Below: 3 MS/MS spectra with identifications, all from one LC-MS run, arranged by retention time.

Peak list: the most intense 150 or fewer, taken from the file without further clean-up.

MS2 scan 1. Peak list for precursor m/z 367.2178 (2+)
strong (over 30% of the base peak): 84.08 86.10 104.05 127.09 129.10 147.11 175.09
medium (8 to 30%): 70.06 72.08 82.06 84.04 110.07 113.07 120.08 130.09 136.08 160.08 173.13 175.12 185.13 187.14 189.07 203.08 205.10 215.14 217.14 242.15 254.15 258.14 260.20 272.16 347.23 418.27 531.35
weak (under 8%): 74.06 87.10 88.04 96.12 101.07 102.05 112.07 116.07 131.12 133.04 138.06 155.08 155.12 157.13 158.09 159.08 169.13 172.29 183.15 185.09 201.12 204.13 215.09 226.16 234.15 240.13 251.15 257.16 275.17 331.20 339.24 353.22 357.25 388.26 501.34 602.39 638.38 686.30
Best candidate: AMIASIK
Reliability: 98%
Protein's organism: Toxoplasma gondii
Observed mass: 732.421 Da
Explained peaks: 147.11 y1 | 260.20 y2 | 347.23 y3 | 418.27 y4 | 531.35 y5 | 203.08 b2 | 129.10 y1-H2O | 130.09 y1-NH3 | 201.12 y4-NH3 2+ | 175.09 a2 | 254.15 int. IAS-H2O | 272.16 int. IAS | 84.08 imm. K-NH3 | 86.10 imm. L/I | 104.05 imm. M | 87.10 imm. L/I iso1

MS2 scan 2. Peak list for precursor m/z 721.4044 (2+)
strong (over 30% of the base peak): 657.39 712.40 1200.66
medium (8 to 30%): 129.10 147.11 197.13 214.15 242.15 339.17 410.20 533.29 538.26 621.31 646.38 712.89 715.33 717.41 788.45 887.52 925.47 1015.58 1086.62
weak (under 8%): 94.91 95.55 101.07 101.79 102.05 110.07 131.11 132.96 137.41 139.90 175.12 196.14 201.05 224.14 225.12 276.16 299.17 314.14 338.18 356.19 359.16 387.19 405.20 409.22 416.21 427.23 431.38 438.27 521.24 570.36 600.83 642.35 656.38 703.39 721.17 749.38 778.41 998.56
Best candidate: QLNAQVAALKEEK
Reliability: 99%
Protein's organism: Toxoplasma gondii
Observed mass: 1440.794 Da
Explained peaks: 147.11 y1 | 276.16 y2 | 405.20 y3 | 533.29 y4 | 646.38 y5 | 717.41 y6 | 788.45 y7 | 887.52 y8 | 1015.58 y9 | 1086.62 y10 | 1200.66 y11 | 242.15 b2 | 356.19 b3 | 427.23 b4 | 129.10 y1-H2O | 387.19 y3-H2O | 998.56 y9-NH3 | 224.14 b2-H2O | 225.12 b2-NH3 | 338.18 b3-H2O | 339.17 b3-NH3 | 409.22 b4-H2O | 410.20 b4-NH3 | 538.26 b5-NH3 | 101.07 a1 | 214.15 a2 | 712.40 precursor-H2O 2+ | 299.17 int. LNA | 314.14 int. NAQ | 102.05 imm. E | 712.89 precursor-H2O 2+ iso1

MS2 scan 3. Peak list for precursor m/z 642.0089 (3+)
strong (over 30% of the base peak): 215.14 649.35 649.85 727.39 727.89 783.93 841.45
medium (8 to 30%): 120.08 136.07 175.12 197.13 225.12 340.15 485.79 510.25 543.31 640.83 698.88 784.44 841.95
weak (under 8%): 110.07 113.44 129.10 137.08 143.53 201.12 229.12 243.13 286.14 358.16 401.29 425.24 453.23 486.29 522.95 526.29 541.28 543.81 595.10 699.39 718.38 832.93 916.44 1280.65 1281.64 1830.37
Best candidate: EIDIGVPDDNGRLEILR
Reliability: 99%
Protein's organism: Toxoplasma gondii
Observed mass: 1923.005 Da
Explained peaks: 175.12 y1 | 401.29 y3 | 485.79 y8 2+ | 543.31 y9 2+ | 649.35 y11 2+ | 698.88 y12 2+ | 727.39 y13 2+ | 783.93 y14 2+ | 841.45 y15 2+ | 243.13 b2 | 358.16 b3 | 1280.65 y11-NH3 | 225.12 b2-H2O | 340.15 b3-H2O | 453.23 b4-H2O | 510.25 b5-H2O | 215.14 a2 | 197.13 int. VP | 201.12 int. ID-CO | 229.12 int. ID | 286.14 int. DIG | 486.29 y8 2+ iso1 | 543.81 y9 2+ iso1 | 649.85 y11 2+ iso1 | 699.39 y12 2+ iso1 | 727.89 y13 2+ iso1 | 784.44 y14 2+ iso1 | 841.95 y15 2+ iso1

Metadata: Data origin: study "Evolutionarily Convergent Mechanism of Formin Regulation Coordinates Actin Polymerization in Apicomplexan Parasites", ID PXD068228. Sample species: Toxoplasma gondii ME49. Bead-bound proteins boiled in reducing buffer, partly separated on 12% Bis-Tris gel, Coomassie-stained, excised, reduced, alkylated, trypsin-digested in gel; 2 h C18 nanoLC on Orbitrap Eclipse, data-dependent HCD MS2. Sample details: strain: ME49; extract: in-gel tryptic digest. Enzymatic digestion was performed using trypsin. Spectra were acquired on Orbitrap Eclipse.